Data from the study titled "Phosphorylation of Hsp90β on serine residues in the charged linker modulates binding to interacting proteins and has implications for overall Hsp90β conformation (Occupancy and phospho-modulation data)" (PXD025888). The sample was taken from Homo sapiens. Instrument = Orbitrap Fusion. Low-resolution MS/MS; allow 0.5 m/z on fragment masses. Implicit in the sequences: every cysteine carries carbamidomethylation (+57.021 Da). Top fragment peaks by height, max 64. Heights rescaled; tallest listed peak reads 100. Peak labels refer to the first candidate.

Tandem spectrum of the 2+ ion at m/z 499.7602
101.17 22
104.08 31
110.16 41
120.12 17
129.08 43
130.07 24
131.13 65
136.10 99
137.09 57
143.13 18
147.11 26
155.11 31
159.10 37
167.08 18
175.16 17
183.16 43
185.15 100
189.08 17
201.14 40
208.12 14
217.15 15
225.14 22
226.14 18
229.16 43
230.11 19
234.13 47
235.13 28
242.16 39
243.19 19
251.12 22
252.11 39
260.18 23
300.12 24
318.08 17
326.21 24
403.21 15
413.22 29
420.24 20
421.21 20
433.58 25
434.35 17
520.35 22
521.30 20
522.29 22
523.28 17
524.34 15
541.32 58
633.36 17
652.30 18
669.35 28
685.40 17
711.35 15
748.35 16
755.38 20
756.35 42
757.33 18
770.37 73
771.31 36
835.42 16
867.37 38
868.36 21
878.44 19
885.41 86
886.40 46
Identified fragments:
y1: 185.15
y7: 885.41
y6: 770.37
y4: 541.32
y7 isotope: 886.40
b2: 229.16
a2: 201.14
y6 isotope: 771.31
y3: 413.22
y5: 669.35
y2: 300.12
y5-NH3: 652.30
y1-H2O: 167.08
Candidate sequences:
1. IDTQQLDR(+10) [99%]
Chemical formula: C34[13C]6H69N9[15N]4O16
Error: -0.9 ppm
Bonds covered: 7 of 7
Species: Homo sapiens
Measured neutral mass: 997.506 Da
Stretches of unproven order: none